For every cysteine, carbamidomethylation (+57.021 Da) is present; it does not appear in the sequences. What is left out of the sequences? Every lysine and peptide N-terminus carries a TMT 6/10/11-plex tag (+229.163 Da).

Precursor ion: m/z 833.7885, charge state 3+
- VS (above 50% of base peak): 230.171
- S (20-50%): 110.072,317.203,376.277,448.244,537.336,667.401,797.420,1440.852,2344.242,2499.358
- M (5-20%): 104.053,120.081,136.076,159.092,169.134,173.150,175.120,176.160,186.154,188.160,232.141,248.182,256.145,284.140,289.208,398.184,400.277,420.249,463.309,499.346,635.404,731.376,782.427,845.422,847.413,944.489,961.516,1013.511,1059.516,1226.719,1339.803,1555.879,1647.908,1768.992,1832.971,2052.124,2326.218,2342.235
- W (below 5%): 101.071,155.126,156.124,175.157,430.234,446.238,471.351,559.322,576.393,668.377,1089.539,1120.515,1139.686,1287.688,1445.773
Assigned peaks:
376.277  y1 +K
463.309  y2 +S
667.401  y4 +GF
782.427  y5 +D
1139.686  y6 +K
1226.719  y7 +S
1339.803  y8 +L
1440.852  y9 +T
1555.879  y10 +D
1768.992  y12 +NV
2052.124  y14 +PW
317.203  b1 +S
448.244  b2 +M
731.376  b4 +PW
845.422  b5 +N
944.489  b6 +V
1059.516  b7 +D
1832.971  b12
430.234  b2-H2O
289.208  a1
420.249  a2
2499.358  prec
398.184  int PWN
104.053  imm(M)
120.081  imm(F)
159.092  imm(W)
230.171  cleaved tag
Ranking:
- SMPWNVDTLSKDGFSK (prob. 99%)
Elemental formula: C104[13C]12H182N23[15N]3O32S
Calculated monoisotopic mass: 2498.3448 Da
Mass error: -0.4 ppm
Matched intensity: 58%
Cleavages seen: 13 of 15
Source protein: Hsp90 co-chaperone Cdc37 (CDC37, Q16543)

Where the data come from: Species of origin: Homo sapiens. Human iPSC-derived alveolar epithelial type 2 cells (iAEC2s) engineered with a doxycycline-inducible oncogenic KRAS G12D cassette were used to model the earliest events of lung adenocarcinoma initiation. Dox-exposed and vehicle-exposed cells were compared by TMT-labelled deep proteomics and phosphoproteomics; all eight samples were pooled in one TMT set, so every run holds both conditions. Conditions of this sample: strain: iPSC line with NKX2-1 GFP and SFTPC tdTomato reporters; material: iPSC-derived alveolar epithelial type 2 cells; genotype: doxycycline-inducible KRAS G12D in AAVS1; extract: whole proteome; tmt mix: doxycycline vs vehicle. The proteins underwent trypsin digestion. For these measurements the instrument was Q Exactive HF-X. Charge deconvolution was applied to those fragments whose charge was readable.